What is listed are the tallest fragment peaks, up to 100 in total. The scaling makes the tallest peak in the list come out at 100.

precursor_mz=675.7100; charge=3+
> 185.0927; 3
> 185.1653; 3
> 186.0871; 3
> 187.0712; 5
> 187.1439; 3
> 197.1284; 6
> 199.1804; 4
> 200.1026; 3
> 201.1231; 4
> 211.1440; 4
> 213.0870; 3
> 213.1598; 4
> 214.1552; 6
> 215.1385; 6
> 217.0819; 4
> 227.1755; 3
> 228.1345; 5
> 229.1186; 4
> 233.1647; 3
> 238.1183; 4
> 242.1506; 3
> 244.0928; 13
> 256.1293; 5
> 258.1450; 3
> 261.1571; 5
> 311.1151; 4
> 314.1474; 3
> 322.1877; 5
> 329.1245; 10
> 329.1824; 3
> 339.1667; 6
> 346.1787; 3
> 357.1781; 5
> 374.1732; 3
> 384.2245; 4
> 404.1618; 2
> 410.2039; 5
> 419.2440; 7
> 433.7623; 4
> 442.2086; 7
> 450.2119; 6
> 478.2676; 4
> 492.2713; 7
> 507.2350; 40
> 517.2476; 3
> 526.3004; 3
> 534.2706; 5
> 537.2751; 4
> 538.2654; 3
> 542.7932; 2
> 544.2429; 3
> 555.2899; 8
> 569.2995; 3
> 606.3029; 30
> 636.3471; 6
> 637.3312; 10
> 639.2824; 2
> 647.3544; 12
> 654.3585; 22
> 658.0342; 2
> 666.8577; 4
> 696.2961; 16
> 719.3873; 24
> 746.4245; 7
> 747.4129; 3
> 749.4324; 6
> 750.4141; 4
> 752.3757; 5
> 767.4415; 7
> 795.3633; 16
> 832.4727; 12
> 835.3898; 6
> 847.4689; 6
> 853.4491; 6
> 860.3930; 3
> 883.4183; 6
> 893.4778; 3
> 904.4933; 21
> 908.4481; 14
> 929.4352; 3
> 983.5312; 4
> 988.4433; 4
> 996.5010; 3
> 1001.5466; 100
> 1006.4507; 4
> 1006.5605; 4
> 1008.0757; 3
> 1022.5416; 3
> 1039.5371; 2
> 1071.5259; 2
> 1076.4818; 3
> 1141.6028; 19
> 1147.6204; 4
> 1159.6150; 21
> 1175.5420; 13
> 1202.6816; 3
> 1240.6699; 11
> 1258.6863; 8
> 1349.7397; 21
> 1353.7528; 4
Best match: QINAQVIVGTPGTVLDLMR
Assignment confidence: 99%
Modified residues: none
Molecular formula: C88H153N25O27S
Monoisotopic mass: 2024.1088 Da
Error: -0.3 ppm
Matched intensity: 49%
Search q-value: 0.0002
Neutral mass: 2024.108 Da
Stretches of unproven order: Q1-I2, N3-Q5, G9-T10, L17-R19
Labelled peaks: internal VI-CO at 185.1653 | internal NA at 186.0871 | internal AQ at 200.1026 | internal TV at 201.1231 | internal VI at 213.1598 | a2 at 214.1552 | internal IN at 228.1345 | internal LD at 229.1186 | internal GTP-H2O at 238.1183 | b2 at 242.1506 | internal GTP at 256.1293 | internal VGT at 258.1450 | internal NAQ at 314.1474 | b3-NH3 at 339.1667 | internal TPGT at 357.1781 | b4-NH3 at 410.2039 | y3 at 419.2440 | y9-H2O++ at 492.2713 | y4-NH3 at 517.2476 | y4 at 534.2706 | b5-H2O at 537.2751 | b5-NH3 at 538.2654 | y10-H2O++ at 542.7932 | b5 at 555.2899 | b6-H2O at 636.3471 | b6-NH3 at 637.3312 | y5 at 647.3544 | b6 at 654.3585 | y6 at 746.4245 | b7-H2O at 749.4324 | b7-NH3 at 750.4141 | b7 at 767.4415 | y7 at 847.4689 | y8 at 904.4933 | y9-H2O at 983.5312 | y9 at 1001.5466 | b10-H2O at 1006.5605 | y11-H2O at 1141.6028 | y11 at 1159.6150 | y12-H2O at 1240.6699 | y12 at 1258.6863 | y13-H2O at 1353.7528

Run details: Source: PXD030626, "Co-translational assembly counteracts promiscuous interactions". The sample derives from Saccharomyces cerevisiae. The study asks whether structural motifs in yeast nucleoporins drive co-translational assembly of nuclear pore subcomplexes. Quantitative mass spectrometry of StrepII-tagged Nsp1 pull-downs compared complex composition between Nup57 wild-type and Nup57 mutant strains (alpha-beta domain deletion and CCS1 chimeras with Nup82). Sample conditions: material: affinity pull-down eluate. Proteins were cut into peptides with trypsin. Measurements were performed with Orbitrap Fusion Lumos as the instrument. The software merged each recognised isotope cluster into one peak at charge 1.